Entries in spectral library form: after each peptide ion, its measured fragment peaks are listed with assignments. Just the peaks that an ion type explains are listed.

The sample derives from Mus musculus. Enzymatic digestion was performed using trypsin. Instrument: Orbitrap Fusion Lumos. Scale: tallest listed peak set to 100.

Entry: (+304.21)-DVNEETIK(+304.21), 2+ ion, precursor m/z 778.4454
- 305.213 | 67 [whole tag]
- 420.241 | 69 [b1]
- 451.319 | 100 [y1]
- 491.312 | 6 [a2]
- 519.309 | 29 [b2]
- 564.402 | 24 [y2]
- 633.352 | 24 [b3]
- 665.449 | 30 [y3]
- 734.400 | 10 [a4]
- 762.394 | 38 [b4]
- 794.493 | 23 [y4]
- 863.440 | 9 [a5]
- 891.436 | 49 [b5]
- 923.534 | 19 [y5]
- 964.488 | 7 [a6]
- 974.472 | 25 [b6-H2O]
- 992.482 | 58 [b6]
- 1037.578 | 26 [y6]
- 1087.553 | 21 [b7-H2O]
- 1105.566 | 46 [b7]
- 1136.646 | 26 [y7]
Match confidence: 99%

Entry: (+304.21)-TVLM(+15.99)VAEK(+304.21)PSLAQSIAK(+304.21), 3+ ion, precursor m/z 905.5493
- 305.214 | 81 [whole tag]
- 406.262 | 70 [b1]
- 451.320 | 100 [y1]
- 477.336 | 26 [a2]
- 505.331 | 58 [b2]
- 522.357 | 81 [y2]
- 618.415 | 52 [b3]
- 633.388 | 11 [internal-AEK(+304.21)]
- 635.442 | 28 [y3]
- 701.453 | 35 [b4-CH4SO]
- 722.474 | 36 [y4]
- 746.436 | 19 [internal-EK(+304.21)PS]
- 765.451 | 27 [b4]
- 800.521 | 31 [b5-CH4SO]
- 833.507 | 26 [y5-NH3]
- 850.531 | 26 [y5]
- 864.514 | 13 [b5]
- 871.557 | 23 [b6-CH4SO]
- 884.215 | 36 [precursor-CH4SO+++]
- 921.570 | 41 [y6]
- 935.553 | 13 [b6]
- 1000.601 | 26 [b7-CH4SO]
- 1017.620 | 11 [y7-NH3]
- 1218.740 | 72 [y9]
- 1432.904 | 29 [b8-CH4SO]
- 1496.904 | 22 [b8]
Match confidence: 99%

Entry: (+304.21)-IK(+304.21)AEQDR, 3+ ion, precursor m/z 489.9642
- 112.087 | 6 [Imm-R-NH3]
- 158.092 | 13 [y1-NH3]
- 175.119 | 100 [y1]
- 273.119 | 6 [y2-NH3]
- 290.146 | 5 [y2]
- 305.214 | 21 [whole tag]
- 390.303 | 8 [a1]
- 418.204 | 27 [y3]
- 418.298 | 17 [b1]
- 618.283 | 10 [y5]
- 850.601 | 16 [b2]
- 921.636 | 13 [b3]
- 1050.584 | 10 [y6]
- 1050.679 | 17 [b4]
- 1178.736 | 5 [b5]
- 1293.754 | 22 [b6]
Match confidence: 99%

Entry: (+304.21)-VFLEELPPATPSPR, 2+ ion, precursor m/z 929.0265
- 175.118 | 7 [y1]
- 255.144 | 15 [y2-NH3]
- 266.149 | 5 [internal-PPA]
- 272.171 | 8 [y2]
- 305.214 | 41 [whole tag]
- 367.197 | 10 [internal-PPAT]
- 372.176 | 3 [internal-LEE]
- 376.287 | 45 [a1]
- 404.282 | 100 [b1]
- 439.230 | 4 [y4-NH3]
- 456.256 | 12 [y4]
- 523.356 | 5 [a2]
- 551.350 | 31 [b2]
- 557.303 | 4 [y5]
- 636.440 | 4 [a3]
- 664.435 | 15 [b3]
- 725.393 | 7 [y7]
- 793.477 | 12 [b4]
- 805.422 | 15 [y8-NH3]
- 822.446 | 52 [y8]
- 894.524 | 5 [a5]
- 922.520 | 33 [b5]
- 935.530 | 17 [y9]
- 1007.603 | 4 [a6]
- 1035.604 | 17 [b6]
- 1064.574 | 13 [y10]
- 1193.615 | 12 [y11]
- 1306.698 | 8 [y12]
- 1453.766 | 10 [y13]
Match confidence: 99%